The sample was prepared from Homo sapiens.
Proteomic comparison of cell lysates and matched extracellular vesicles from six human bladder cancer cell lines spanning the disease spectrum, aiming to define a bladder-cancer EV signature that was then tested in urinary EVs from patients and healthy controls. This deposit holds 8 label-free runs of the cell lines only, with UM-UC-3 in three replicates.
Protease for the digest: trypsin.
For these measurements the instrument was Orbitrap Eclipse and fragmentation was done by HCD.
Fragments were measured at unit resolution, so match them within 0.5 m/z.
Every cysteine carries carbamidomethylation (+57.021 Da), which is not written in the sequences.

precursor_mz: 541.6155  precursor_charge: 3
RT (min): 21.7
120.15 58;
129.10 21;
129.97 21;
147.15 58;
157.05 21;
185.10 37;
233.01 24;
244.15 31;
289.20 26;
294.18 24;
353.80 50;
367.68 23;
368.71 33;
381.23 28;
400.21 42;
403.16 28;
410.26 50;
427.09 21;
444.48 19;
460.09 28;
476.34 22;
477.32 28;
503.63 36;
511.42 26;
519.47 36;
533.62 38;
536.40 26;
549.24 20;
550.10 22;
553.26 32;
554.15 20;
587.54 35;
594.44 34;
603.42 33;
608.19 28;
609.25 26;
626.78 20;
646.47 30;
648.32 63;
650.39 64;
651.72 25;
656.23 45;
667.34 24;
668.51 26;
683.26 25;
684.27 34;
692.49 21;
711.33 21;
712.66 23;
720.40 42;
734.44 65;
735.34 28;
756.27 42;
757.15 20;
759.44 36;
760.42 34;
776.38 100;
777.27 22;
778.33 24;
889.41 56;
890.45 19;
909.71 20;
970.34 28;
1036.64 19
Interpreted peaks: immonium F (120.15), y1-H2O (129.10), y1 (147.15), b2 (185.10), y3 (289.20), a3 or b5++ (294.18), b6++ (367.68), b9++ (553.26), y10++ (587.54), b10-H2O++ (594.44), b10++ (603.42), y6 (648.32), y11++ (651.72), b6 (734.44), b6 isotope (735.34), y7 (776.38), y7 isotope (777.27), y8 (889.41), y8 isotope (890.45), y9 (1036.64)
Rank 1: IAHQHFIQETEAAK
Probability correct: 0.99
Modifications: none
Matched intensity: 37%
Protein match: Calsyntenin-2 (CLSTN2, Q9H4D0)
Neutral mass: 1621.825 Da
Stretches of unproven order: I1-A2